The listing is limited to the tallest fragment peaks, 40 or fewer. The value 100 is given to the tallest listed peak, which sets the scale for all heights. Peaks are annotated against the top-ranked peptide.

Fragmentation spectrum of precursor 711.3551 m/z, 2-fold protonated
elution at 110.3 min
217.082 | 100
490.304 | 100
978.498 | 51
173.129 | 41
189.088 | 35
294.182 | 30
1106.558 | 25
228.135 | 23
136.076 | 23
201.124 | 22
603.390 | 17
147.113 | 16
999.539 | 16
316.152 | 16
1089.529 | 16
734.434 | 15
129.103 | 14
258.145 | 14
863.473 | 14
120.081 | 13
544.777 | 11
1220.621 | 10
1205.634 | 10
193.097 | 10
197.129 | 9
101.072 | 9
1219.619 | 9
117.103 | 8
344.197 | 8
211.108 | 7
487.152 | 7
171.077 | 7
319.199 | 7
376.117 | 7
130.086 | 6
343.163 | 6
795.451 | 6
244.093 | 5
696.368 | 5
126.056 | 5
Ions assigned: 147.113 (y(1) +K) | 294.182 (y(2) +F) | 490.304 (y(4) +PV) | 603.390 (y(5) +L) | 734.434 (y(6) +M) | 863.473 (y(7) +E) | 978.498 (y(8) +D) | 1106.558 (y(9) +Q) | 1205.634 (y(10) +V) | 217.082 (b(2) +SE) | 316.152 (b(3) +V) | 129.103 (y(1)-H2O) | 130.086 (y(1)-NH3) | 1089.529 (y(9)-NH3) | 544.777 (y(9)-H2O^2+) | 189.088 (a(2)) | 197.129 (internal PV) | 228.135 (internal VQ) | 244.093 (internal QD) | 343.163 (internal VQD) | 344.197 (internal PVF) | 376.117 (internal DEM) | 101.072 (imm(Q)) | 120.081 (imm(F))
Top hit: SEVQDEMLPVFK, 0.99
Mods: none; Formula: C63H100N14O21S; Mass error: +3.4 ppm; Backbone bonds with an ion: 9 of 11; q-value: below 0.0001; From protein: HEAT repeat-containing protein 1 (Heatr1, G3X9B1); Position in protein: 1489-1500; Neutral mass: 1420.696 Da; Residues the ladder does not order: S1-E2, P9-V10

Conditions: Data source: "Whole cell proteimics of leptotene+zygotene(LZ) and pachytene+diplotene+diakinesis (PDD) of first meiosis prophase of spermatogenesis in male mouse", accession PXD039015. Species of origin: Mus musculus. Protease used: trypsin. The instrument was Q Exactive Plus, and the fragmentation method was HCD.